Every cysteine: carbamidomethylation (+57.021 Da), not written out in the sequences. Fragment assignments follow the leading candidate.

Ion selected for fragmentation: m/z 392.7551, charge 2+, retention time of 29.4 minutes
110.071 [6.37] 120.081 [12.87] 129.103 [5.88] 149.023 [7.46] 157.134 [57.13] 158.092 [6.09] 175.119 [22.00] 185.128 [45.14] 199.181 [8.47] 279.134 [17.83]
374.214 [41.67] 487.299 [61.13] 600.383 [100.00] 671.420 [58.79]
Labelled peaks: 175.12 y1, 374.21 y3, 487.30 y4, 600.38 y5, 671.42 y6, 185.13 b2, 158.09 y1-NH3, 157.13 a2
Peptide: LALLQAR
Assignment confidence: 99%
Other possibilities: none in contention
PTMs: none; Molecular formula: C35H65N11O9; Monoisotopic mass: 783.4967 Da; Precursor error: -1.3 ppm; Bond coverage: 5 of 6; Protein: Spindle assembly abnormal protein 6 N-terminal domain-containing protein (BN1205_042045, V4Z7V4); Protein's organism: Toxoplasma gondii; Residues the ladder does not order: Q5-A6

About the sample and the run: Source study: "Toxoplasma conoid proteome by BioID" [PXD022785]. Sample from Toxoplasma gondii RH. Experimental condition: strain: RH Δku80 TATi; material: tachyzoites; treatment: biotin; dose: 150 µM; time: 24 h; medium: ED1 medium in human foreskin fibroblasts; extract: streptavidin pulldown. Protease: trypsin. Acquisition instrument: Q Exactive.